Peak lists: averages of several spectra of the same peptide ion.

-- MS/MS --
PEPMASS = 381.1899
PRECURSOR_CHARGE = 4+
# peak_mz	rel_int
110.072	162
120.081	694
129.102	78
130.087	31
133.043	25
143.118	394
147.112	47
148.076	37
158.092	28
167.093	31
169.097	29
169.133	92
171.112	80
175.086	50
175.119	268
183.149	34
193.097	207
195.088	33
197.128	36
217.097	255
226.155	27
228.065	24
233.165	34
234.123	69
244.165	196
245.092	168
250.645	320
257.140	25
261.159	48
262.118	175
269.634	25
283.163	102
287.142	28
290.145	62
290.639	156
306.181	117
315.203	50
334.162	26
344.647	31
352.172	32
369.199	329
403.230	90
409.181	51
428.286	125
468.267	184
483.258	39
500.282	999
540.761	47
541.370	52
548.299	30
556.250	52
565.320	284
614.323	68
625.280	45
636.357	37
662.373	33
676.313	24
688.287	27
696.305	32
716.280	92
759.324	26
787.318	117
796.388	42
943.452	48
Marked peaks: 110.072 Imm-H; 120.081 Imm-F; 133.043 Imm-C(cam); 143.118 a2; 158.092 y1-17; 167.093 int GH-28; 169.097 int AP; 169.133 int PV-28; 171.112 b2; 175.119 y1; 195.088 int GH; 197.128 int PV; 283.163 y5^2; 290.145 b6^2; 352.172 y3-17; 369.199 y3; 409.181 int DGVH; 468.267 y4; 540.761 y9^2; 548.299 y5-17; 565.320 y5; 636.357 y6; 676.313 y12^2; 796.388 y7; 943.452 y8
Candidates:
  AVDGVHFC[Carbamidomethyl]APVGHR (confidence 99%)
Modified residues: carbamidomethylation on C8
Calculated mass: 1520.7307 Da
Matched intensity: 44%
Source protein: Formate-dependent phosphoribosylglycinamide formyltransferase (purT, P33221)
Residues: 211-224
Organism: Escherichia coli
Stretches of unproven order: A1-V2, D3-V5, G12-H13

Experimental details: Taxonomy: Escherichia coli. Fragmentation method: HCD.